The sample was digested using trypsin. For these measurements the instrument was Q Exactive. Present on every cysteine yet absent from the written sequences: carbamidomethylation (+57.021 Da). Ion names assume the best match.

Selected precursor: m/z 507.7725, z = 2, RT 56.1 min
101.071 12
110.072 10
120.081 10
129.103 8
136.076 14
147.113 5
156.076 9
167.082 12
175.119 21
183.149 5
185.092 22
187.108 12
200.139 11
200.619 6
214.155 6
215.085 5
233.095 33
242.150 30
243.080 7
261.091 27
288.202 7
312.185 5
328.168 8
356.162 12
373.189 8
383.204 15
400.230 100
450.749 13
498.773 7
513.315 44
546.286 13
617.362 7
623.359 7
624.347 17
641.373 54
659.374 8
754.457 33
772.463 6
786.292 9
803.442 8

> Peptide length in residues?
9 amino acid residues.

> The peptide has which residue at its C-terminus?
That is arginine (R).

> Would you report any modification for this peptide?
No modification to report.

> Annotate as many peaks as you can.
175.12: y1 +R
400.23: y4 +PGA
200.62: y4^2+
513.32: y5 +L
641.37: y6 +Q
754.46: y7 +I
261.09: b2 +EM
383.20: y4-NH3
624.35: y6-NH3
243.08: b2-H2O
356.16: b3-H2O
233.10: a2
498.77: prec-H2O^2+
214.16: internal IQ-CO
242.15: internal IQ
373.19: internal MIQ
101.07: Imm-Q

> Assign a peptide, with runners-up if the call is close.
EMIQLPGAR
Certainty: almost certain

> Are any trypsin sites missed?
There are none.

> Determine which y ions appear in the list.
y1, y4, y5, y6 and y7.